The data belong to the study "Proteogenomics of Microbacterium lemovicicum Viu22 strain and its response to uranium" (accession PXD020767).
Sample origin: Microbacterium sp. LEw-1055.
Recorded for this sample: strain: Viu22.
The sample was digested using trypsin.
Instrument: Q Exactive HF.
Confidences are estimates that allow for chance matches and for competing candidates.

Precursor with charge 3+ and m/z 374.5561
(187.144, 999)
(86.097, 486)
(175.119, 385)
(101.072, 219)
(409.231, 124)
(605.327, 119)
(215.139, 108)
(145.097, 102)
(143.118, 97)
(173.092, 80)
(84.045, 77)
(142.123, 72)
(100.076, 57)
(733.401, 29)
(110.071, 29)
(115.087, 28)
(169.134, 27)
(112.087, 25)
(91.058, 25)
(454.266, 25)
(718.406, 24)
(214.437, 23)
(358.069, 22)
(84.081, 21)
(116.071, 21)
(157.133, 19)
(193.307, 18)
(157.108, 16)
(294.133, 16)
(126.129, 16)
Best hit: TLATLGRPHR
Conf.: 0.85
Other contenders: another sequence or form - 0.15
Modified residues: none | Calculated monoisotopic mass: 1120.6465 Da | Share of listed intensity explained: 76% | Bond coverage: 3 of 9 | Observed mass: 1120.646 Da | Order not fixed by the main ion series: T1-L2, A3-R7, P8-H9
Fragment annotation: Imm-L/I = 86.097 | Imm-H = 110.071 | Imm-R-NH3 = 112.087 | internal AT-CO = 145.097 | y1-H2O+ = 157.108 | internal AT = 173.092 | y1+ = 175.119 | a2+ = 187.144 | b2+ = 215.139 | y3+ = 409.231 | y8++ = 454.266 | y5-NH3+ = 605.327 | y6-NH3+ = 718.406